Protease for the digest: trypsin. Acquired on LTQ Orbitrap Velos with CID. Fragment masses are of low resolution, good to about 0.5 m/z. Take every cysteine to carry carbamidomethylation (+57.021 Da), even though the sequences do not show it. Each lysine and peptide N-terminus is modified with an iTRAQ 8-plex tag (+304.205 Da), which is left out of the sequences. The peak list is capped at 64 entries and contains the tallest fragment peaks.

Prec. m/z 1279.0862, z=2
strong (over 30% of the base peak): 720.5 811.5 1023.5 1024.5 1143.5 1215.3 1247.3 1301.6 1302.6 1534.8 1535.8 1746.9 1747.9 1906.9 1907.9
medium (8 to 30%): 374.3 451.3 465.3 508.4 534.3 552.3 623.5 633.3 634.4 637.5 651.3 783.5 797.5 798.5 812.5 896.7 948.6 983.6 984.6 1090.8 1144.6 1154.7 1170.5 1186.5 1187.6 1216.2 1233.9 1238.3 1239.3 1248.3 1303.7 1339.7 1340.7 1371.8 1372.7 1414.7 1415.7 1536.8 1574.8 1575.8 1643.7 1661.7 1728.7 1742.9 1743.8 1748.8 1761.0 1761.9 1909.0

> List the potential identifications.
- CSVCPDYDLCSVCEGK: 0.99

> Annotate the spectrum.
b6 (1023.5) | y10 (1534.8) | y12 (1746.9) | b8 (1301.6) | b4 (811.5) | y12 iso1 (1747.9) | y10 iso1 (1535.8) | y13 (1906.9) | b8 iso1 (1302.6) | y13 iso1 (1907.9) | b6 iso1 (1024.5) | y7 (1143.5) | y4 (797.5) | b3-H2O (633.3) | b7 (1186.5) | b3 (651.3) | b12-H2O (1742.9) | a4 (783.5) | b9 (1414.7) | y2 (508.4) | y6 (983.6) | y9 (1371.8) | b2-H2O (534.3) | b1 (465.3) | b2 (552.3) | b4 iso1 (812.5) | b12-H2O iso1 (1743.8) | b7 iso1 (1187.6) | b10 (1574.8) | b11-H2O (1643.7) | b11 (1661.7) | y9 iso1 (1372.7) | b10 iso1 (1575.8) | b9 iso1 (1415.7) | y6 iso1 (984.6) | y4 iso1 (798.5) | y5 (896.7) | a3 (623.5) | b3-H2O iso1 (634.4) | y1 (451.3) | y7 iso1 (1144.6) | y3 (637.5)

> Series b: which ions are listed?
b1, b2, b3, b4, b6, b7, b8, b9, b10 and b11.

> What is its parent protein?
Sequestosome-1 (Sqstm1, O08623, Rattus norvegicus), residues 139 to 154.